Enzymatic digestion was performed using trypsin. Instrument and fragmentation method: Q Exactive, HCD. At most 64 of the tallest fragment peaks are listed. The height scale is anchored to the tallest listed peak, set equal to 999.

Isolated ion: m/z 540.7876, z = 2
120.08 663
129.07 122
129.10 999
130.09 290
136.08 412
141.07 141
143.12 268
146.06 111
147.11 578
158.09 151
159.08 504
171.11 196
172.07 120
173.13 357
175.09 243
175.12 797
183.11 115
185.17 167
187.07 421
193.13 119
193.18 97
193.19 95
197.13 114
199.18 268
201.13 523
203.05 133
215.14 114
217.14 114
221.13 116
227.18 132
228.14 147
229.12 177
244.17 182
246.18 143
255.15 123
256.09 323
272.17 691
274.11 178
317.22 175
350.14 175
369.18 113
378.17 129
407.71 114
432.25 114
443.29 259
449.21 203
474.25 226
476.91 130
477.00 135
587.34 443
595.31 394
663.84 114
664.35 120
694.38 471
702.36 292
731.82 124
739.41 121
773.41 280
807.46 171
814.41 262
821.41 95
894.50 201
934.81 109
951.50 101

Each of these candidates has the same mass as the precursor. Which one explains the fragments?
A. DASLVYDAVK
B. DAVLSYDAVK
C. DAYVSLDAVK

A, that is, DASLVYDAVK. Matches (b and y ions) = 10 for A, 7 for B and 8 for C.

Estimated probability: 0.99
Labelled peaks:
129.10	y1-H2O
147.11	y1
159.08	a2
694.38	y6
187.07	b2
136.08	immonium Y
595.31	y5
256.09	b3-H2O
130.09	y1-NH3
449.21	VYDA internal
894.50	y8
274.11	b3
317.22	y3
350.14	YDA internal
807.46	y7
246.18	y2
378.17	VYD internal
432.25	y4
369.18	b4-H2O